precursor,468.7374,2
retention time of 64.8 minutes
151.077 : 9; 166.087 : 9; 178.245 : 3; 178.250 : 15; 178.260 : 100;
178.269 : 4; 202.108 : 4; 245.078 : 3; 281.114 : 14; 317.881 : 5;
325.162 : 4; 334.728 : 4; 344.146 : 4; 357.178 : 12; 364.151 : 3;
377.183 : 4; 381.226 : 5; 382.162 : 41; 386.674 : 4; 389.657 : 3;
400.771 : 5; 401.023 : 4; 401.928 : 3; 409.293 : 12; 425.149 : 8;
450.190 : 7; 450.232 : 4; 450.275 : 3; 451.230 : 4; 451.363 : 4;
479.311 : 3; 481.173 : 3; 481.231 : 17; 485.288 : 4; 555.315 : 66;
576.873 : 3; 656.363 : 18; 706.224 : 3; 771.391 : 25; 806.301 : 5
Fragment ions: y1 +F = 166.087; y2 +D = 281.114; y3 +T = 382.162; y4 +V = 481.231; b3 +NEI = 357.178; b5 +VV = 555.315; b6 +T = 656.363; b7 +D = 771.391; y3-H2O = 364.151
Putative IDs:
1. NEIVVTDF	0.99
Molecular formula: C42H65N9O15 | Precursor mass error: +0.3 ppm | Share of listed intensity explained: 45% | Backbone bonds with an ion: 5 of 7 | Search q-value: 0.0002 | Species: Homo sapiens | Precursor neutral mass: 935.460 Da

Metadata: Sample species: Homo sapiens. Conditions of this sample: material: brain tumor tissue; clinical group: medulloblastoma; extract: HLA class I immunoprecipitation (W6/32). Note that the peptides were measured with no protease digestion. Spectra were acquired by CID fragmentation; the instrument was Orbitrap Fusion Lumos.